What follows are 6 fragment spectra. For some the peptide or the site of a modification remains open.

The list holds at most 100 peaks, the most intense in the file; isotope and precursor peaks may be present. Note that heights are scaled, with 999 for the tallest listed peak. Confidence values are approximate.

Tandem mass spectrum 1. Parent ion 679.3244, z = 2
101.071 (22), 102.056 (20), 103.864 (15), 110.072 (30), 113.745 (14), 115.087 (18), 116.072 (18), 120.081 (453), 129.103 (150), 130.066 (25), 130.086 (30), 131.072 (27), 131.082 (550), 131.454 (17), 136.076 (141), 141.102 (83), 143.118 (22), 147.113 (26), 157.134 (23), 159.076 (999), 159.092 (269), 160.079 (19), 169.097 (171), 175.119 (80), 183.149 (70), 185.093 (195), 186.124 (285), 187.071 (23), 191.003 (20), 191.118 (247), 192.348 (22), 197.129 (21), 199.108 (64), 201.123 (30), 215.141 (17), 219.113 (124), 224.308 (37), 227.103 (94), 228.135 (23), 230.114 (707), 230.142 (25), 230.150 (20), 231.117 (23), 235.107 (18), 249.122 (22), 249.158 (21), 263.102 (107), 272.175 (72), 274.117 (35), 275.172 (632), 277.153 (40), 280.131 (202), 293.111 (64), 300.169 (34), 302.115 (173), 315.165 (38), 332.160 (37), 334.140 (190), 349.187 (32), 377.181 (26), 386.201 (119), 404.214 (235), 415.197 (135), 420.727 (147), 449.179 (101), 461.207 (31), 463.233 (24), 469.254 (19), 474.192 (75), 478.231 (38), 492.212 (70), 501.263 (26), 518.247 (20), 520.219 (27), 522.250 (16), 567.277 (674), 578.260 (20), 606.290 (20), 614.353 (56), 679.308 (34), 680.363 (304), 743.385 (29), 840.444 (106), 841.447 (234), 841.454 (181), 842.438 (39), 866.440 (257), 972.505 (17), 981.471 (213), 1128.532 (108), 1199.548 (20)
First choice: SAAFDWIYEK(cam)A
Assignment confidence: 0.65
Peaks accounted for:
mz,ion
275.172,y2
404.214,y3
567.277,y4
866.440,y6
981.471,y7
1128.532,y8
159.076,b2
230.114,b3
377.181,b4
492.212,b5
386.201,y3-H2O
131.082,a2
349.187,a4
191.118,internal AF-CO
219.113,internal AF
235.107,internal FD-CO
249.158,internal IY-CO
263.102,internal FD
272.175,internal WI-CO
274.117,internal DW-CO
277.153,internal IY
293.111,internal YE
300.169,internal WI
302.115,internal DW
315.165,internal EK(cam)
334.140,internal AFD
415.197,internal DWI
449.179,internal FDW
463.233,internal WIY
478.231,internal YEK(cam)
520.219,internal AFDW
578.260,internal DWIY
102.056,immonium E
120.081,immonium F
136.076,immonium Y
159.092,immonium W
160.079,b2 M+1
231.117,b3 M+1

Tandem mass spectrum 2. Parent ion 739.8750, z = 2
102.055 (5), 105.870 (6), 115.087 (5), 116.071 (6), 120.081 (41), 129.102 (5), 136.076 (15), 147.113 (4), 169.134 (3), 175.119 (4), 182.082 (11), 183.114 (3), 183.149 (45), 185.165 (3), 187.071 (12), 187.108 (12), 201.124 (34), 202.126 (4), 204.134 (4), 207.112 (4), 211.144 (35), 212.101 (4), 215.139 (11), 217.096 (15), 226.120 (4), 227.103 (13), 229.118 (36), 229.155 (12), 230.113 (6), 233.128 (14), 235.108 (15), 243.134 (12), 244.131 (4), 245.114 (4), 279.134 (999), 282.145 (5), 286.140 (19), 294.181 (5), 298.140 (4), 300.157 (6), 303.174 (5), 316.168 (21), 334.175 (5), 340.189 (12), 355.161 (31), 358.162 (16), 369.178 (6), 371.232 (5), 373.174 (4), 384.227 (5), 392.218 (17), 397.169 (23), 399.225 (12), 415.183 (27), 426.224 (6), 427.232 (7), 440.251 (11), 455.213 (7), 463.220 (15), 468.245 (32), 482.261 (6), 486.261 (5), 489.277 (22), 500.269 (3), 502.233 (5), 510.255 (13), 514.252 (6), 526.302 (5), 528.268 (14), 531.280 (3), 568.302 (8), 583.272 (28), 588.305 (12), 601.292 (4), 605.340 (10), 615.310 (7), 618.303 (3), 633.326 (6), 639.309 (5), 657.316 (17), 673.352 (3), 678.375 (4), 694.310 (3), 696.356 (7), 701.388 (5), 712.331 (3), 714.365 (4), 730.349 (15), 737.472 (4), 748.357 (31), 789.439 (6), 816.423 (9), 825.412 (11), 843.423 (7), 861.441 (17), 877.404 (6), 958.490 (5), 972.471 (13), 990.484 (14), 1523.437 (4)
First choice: FSVEGLDLEPLPY
Assignment confidence: 0.99
Modified residues: none
Peaks accounted for:
mz,ion
182.082,y1
279.134,y2
392.218,y3
489.277,y4
235.108,b2
334.175,b3
463.220,b4
633.326,b6
748.357,b7
861.441,b8
990.484,b9
217.096,b2-H2O
316.168,b3-H2O
502.233,b5-H2O
615.310,b6-H2O
730.349,b7-H2O
843.423,b8-H2O
972.471,b9-H2O
207.112,a2
183.149,internal PL-CO
187.071,internal EG
187.108,internal SV
201.124,internal VE-CO
211.144,internal PL
215.139,internal LE-CO
227.103,internal EP
229.118,internal VE
243.134,internal LE
282.145,internal EGL-H2O
286.140,internal VEG
300.157,internal EGL
340.189,internal LEP
358.162,internal DLE
373.174,internal SVEG
399.225,internal VEGL
415.183,internal EGLD
455.213,internal DLEP
102.055,immonium E
120.081,immonium F
136.076,immonium Y
202.126,internal VE-CO M+1

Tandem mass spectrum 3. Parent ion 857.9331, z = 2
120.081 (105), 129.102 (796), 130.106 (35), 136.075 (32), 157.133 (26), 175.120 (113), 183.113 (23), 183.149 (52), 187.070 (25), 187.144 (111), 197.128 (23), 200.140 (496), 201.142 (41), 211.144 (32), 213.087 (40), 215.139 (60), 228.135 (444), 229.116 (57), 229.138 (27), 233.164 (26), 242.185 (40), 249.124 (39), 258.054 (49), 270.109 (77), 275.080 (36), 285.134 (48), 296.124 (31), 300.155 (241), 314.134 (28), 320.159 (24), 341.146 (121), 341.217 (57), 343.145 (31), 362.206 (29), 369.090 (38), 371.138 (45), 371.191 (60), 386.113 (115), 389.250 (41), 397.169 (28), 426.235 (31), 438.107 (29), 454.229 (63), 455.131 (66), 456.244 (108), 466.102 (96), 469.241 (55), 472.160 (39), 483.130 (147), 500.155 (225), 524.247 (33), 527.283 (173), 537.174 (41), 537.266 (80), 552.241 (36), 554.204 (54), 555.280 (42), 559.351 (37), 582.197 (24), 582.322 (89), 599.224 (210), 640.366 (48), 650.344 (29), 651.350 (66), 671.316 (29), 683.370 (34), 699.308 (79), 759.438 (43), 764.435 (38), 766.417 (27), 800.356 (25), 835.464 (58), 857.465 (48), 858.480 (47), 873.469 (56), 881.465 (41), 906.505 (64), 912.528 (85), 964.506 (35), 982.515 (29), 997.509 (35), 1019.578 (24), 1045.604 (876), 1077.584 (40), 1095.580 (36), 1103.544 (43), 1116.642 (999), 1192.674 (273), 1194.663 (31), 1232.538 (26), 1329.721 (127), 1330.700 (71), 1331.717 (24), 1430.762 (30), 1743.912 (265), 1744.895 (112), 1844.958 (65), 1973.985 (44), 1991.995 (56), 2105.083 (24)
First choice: C(cam)NQ(-nh3)NVPLFAEAVTLR
Assignment confidence: 0.45
Competing matches: C(cam)N(-nh3)QNVPLFAEAVTLR 0.20; C(cam)NQN(-nh3)VPLFAEAVTLR 0.10
Positional isomers that this scan does not fully resolve.
Peaks accounted for, taking the likeliest candidate:
mz,ion
175.120,y1
389.250,y3
559.351,y5
759.438,y7
906.505,y8
1019.578,y9
1116.642,y10
275.080,b2
386.113,b3
500.155,b4
599.224,b5
258.054,b2-NH3
369.090,b3-NH3
483.130,b4-NH3
582.197,b5-NH3
472.160,a4
300.155,internal EAV
371.191,internal AEAV
120.081,immonium F

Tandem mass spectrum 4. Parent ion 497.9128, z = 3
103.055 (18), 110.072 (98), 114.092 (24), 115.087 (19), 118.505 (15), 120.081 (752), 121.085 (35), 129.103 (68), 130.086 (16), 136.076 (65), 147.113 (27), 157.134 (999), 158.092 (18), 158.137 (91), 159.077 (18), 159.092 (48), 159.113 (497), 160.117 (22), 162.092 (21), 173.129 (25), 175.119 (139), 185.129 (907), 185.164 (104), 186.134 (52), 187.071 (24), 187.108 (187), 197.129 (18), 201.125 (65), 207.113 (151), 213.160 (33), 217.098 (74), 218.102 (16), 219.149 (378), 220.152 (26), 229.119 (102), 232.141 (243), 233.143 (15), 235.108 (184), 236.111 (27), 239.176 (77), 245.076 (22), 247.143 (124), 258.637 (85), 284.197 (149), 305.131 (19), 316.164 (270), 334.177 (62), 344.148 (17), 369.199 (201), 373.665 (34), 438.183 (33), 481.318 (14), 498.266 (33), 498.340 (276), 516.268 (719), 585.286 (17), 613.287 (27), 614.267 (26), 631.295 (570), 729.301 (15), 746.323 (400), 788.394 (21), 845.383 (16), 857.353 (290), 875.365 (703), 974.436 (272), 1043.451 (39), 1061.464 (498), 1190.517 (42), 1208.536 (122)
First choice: ALVFSVEDN(deam)FHGR
Assignment confidence: 0.99
Modified residues: deamidation on N9
Organism: Verticillium dahliae
Peaks accounted for:
mz,ion
175.119,y1
232.141,y2
369.199,y3
516.268,y4
258.637,y4(2+)
631.295,y5
746.323,y6
373.665,y6(2+)
875.365,y7
438.183,y7(2+)
974.436,y8
1061.464,y9
1208.536,y10
185.129,b2
284.197,b3
158.092,y1-NH3
614.267,y5-NH3
729.301,y6-NH3
857.353,y7-H2O
1043.451,y9-H2O
1190.517,y10-H2O
157.134,a2
159.113,internal SV-CO
185.164,internal LV-CO
187.108,internal SV
201.125,internal VE-CO
207.113,internal FS-CO
213.160,internal LV
217.098,internal FS-H2O
219.149,internal VF-CO
229.119,internal VE
235.108,internal FS
245.076,internal ED
247.143,internal VF
316.164,internal VFS-H2O
334.177,internal VFS
344.148,internal VED
110.072,immonium H
120.081,immonium F
121.085,immonium F M+1
158.137,a2 M+1
160.117,internal SV-CO M+1
186.134,b2 M+1
218.102,internal FS-H2O M+1
220.152,internal VF-CO M+1
233.143,y2 M+1
236.111,internal FS M+1

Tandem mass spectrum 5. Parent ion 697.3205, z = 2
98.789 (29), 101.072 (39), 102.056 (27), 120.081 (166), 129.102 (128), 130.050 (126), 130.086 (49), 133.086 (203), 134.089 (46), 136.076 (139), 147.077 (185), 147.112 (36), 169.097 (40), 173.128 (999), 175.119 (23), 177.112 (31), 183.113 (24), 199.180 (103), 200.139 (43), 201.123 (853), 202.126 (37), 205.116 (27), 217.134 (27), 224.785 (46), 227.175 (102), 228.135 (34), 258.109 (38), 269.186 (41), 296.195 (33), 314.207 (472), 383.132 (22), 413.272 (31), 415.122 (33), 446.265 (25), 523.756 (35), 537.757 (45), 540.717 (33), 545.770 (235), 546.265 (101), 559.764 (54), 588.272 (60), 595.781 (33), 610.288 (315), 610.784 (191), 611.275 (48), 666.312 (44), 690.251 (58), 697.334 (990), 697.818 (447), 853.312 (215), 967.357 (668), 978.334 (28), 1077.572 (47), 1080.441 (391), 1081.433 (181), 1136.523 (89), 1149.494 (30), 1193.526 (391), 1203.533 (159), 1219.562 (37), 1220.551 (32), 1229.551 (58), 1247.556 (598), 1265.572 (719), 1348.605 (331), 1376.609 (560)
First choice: SILLNYFQTEQ with a calcium ion in place of two protons (+37.947 Da) (unlocalised)
Assignment confidence: 0.90
Organism: Verticillium dahliae
Peaks accounted for:
mz,ion
147.077,y1
415.122,y3
690.251,y5
853.312,y6
967.357,y7
1080.441,y8
1193.526,y9
201.123,b2
314.207,b3
1247.556,b10
130.050,y1-NH3
183.113,b2-H2O
296.195,b3-H2O
1229.551,b10-H2O
173.128,a2
199.180,internal IL-CO
200.139,internal LN-CO
227.175,internal IL
228.135,internal LN
101.072,immonium Q
120.081,immonium F
136.076,immonium Y
202.126,b2 M+1

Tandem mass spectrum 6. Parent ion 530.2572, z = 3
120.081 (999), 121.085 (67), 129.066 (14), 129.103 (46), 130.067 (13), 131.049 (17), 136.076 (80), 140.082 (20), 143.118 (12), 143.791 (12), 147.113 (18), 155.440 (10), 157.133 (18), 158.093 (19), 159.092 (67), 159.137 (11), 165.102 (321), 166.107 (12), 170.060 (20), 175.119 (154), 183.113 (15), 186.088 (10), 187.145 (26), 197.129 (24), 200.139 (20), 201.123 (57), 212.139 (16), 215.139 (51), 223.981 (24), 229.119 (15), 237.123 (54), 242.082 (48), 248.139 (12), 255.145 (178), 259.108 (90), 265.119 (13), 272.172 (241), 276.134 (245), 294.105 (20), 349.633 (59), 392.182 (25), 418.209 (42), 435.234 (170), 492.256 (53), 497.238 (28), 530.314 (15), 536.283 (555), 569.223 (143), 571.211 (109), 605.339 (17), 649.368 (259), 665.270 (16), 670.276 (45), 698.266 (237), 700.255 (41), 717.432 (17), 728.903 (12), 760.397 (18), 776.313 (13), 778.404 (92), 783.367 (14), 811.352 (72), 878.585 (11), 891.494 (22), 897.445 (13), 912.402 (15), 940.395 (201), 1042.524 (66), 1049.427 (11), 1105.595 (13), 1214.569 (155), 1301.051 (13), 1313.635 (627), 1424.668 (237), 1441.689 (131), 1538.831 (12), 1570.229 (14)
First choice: FQVGDEIEITYPR plus a sodium ion in place of a proton (+21.982 Da), site not determined
Assignment confidence: 0.90
Peaks accounted for:
mz,ion
175.119,y1
272.172,y2
435.234,y3
536.283,y4
649.368,y5
778.404,y6
891.494,y7
1042.524,y8
1214.569,y10
1313.635,y11
1441.689,y12
276.134,b2
698.266,b6
811.352,b7
940.395,b8
158.093,y1-NH3
255.145,y2-NH3
418.209,y3-NH3
760.397,y6-H2O
1424.668,y12-NH3
259.108,b2-NH3
248.139,a2
670.276,a6
783.367,a7
912.402,a8
187.145,internal IT-CO
197.129,internal IT-H2O
215.139,internal IT
237.123,internal TY-CO
265.119,internal TY
120.081,immonium F
136.076,immonium Y
121.085,immonium F M+1

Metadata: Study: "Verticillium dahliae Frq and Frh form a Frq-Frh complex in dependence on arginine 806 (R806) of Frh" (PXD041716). This one is from Verticillium dahliae JR2. enzyme=trypsin. Acquired on Q Exactive HF. Charge deconvolution was applied to those fragments whose charge was readable.